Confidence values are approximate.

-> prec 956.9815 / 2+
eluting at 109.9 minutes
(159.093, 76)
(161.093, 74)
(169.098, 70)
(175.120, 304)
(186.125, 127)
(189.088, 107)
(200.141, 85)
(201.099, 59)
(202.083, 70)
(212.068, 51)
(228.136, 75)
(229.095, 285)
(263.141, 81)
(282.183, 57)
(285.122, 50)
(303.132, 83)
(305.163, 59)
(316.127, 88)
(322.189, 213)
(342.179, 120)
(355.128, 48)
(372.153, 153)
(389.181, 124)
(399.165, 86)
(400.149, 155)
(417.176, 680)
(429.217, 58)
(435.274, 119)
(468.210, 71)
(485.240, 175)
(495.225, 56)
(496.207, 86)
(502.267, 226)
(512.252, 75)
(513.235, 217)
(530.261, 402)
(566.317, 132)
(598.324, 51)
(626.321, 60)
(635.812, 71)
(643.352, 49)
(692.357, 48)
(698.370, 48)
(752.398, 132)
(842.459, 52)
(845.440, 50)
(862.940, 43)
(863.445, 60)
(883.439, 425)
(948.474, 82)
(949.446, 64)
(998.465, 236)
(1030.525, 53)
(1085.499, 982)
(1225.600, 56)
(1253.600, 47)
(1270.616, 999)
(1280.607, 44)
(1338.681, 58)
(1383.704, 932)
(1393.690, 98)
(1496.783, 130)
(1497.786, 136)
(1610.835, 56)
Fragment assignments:
m/z 175.120: y1 +R
m/z 322.189: y2 +F
m/z 435.274: y3 +I
m/z 566.317: y4 +M
m/z 752.398: y5 +W
m/z 883.439: y6 +M
m/z 998.465: y7 +D
m/z 1085.499: y8 +S
m/z 1270.616: y9 +K[Carbamidomethyl]
m/z 635.812: y9²⁺
m/z 1383.704: y10 +I
m/z 692.357: y10²⁺
m/z 1496.783: y11 +I
m/z 1610.835: y12 +N
m/z 862.940: y13²⁺ +N
m/z 189.088: b2 +TS
m/z 303.132: b3 +N
m/z 417.176: b4 +N
m/z 530.261: b5 +I
m/z 643.352: b6 +I
m/z 1030.525: b9 +K[Carbamidomethyl]SD
m/z 305.163: y2-NH3
m/z 1253.600: y9-NH3
m/z 285.122: b3-H2O
m/z 399.165: b4-H2O
m/z 400.149: b4-NH3
m/z 512.252: b5-H2O
m/z 513.235: b5-NH3
m/z 626.321: b6-NH3
m/z 161.093: a2
m/z 389.181: a4
m/z 502.267: a5
m/z 948.474: precursor-NH3²⁺
m/z 200.141: NI-CO internal
m/z 201.099: NN-CO internal
m/z 202.083: SN internal
m/z 228.136: NI internal
m/z 229.095: NN internal
m/z 316.127: SNN internal
m/z 342.179: NNI internal
m/z 159.093: W immonium
m/z 863.445: y13²⁺ isotope
m/z 1497.786: y11 isotope
Peptide: TSNNIIK[Carbamidomethyl]SDMWMIFR
Estimated probability: 0.90
Calculated mass: 1911.9335 Da | Error: +7.8 ppm | Backbone bonds with an ion: 13 of 14 | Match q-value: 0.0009

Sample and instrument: The sample was sourced from Bombyx mori. Recorded for this sample: material: whole animal; time: egg, freshly laid (white); stage: egg. Protease: trypsin. Fragmentation by HCD; spectra measured on Orbitrap Exploris 480.